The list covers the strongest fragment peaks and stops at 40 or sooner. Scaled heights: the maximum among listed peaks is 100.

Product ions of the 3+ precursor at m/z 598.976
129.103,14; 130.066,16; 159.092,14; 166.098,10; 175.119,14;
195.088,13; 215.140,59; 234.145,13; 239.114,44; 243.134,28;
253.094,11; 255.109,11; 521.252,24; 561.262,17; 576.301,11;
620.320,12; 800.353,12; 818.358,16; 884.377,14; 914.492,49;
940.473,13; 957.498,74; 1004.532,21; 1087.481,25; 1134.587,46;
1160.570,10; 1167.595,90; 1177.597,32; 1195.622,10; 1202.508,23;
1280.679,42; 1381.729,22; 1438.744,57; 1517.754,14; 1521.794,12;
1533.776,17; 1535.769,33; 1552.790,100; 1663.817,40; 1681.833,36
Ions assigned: {"234.145": "y2+", "1004.532": "y9+", "1167.595": "y10+", "1280.679": "y11+", "1381.729": "y12+", "1438.744": "y13+", "1552.790": "y14+", "1681.833": "y15+", "243.134": "b2+", "129.103": "y1-H2O+", "1535.769": "y14-NH3+", "1663.817": "y15-H2O+", "215.140": "a2+"}
Best match: LENGTIYQRPFGGQSK [99%]
Modified residues: none | Elemental formula: C79H123N23O25 | Backbone bonds with an ion: 8 of 15 | Neutral mass: 1793.906 Da | Order taken from the database: Q8-Q14, S15-K16

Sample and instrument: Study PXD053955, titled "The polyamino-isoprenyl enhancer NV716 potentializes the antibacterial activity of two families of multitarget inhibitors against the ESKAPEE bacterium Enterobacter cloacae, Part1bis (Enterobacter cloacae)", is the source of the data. The sample is from Enterobacter cloacae. Sample details: strain: ATCC 23355; material: cell lysate; extract: streptavidin enrichment of click-labelled proteins. Digest: trypsin. Instrument | Q Exactive Plus. Where isotope peaks gave a fragment's charge, it was converted to its singly charged m/z.